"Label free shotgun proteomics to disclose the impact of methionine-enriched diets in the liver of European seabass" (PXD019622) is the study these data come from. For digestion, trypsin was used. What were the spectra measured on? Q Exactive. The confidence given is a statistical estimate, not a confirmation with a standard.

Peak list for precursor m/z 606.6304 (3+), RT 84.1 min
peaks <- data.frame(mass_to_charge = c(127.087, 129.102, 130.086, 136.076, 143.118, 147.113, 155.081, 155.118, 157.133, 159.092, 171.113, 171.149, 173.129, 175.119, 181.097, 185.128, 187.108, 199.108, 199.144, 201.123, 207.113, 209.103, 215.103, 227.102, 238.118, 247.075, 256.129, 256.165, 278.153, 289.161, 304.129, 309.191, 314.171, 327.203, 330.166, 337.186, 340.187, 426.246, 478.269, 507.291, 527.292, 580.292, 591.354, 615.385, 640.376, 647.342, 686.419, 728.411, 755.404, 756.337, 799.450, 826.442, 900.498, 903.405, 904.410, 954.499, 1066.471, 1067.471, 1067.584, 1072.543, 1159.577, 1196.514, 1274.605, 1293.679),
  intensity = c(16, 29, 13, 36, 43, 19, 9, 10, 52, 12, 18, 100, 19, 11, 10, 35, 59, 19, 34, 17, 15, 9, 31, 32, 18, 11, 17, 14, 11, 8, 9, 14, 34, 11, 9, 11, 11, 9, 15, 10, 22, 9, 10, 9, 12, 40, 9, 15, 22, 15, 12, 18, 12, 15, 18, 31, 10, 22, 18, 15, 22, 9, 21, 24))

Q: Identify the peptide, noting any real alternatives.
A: VVDVMDSGDTAHLSLMK 99%

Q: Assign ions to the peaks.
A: 171.149 a(2), 314.171 b(3), 199.144 b(2), 129.102 y(1)-H2O, 1159.577 y(11), 1274.605 y(12), 147.113 y(1), 1072.543 y(10), 478.269 y(4), 728.411 y(6), 130.086 y(1)-NH3, 900.498 y(8), 799.450 y(7), 278.153 y(2), 591.354 y(5), 580.292 y(11)^2+

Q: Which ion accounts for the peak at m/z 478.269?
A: m/z 478.269 is due to y(4), that is, the last 4 residues (SLMK), charge 1+.

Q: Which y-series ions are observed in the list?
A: y1, y2, y4, y5, y6, y7, y8, y10, y11 and y12.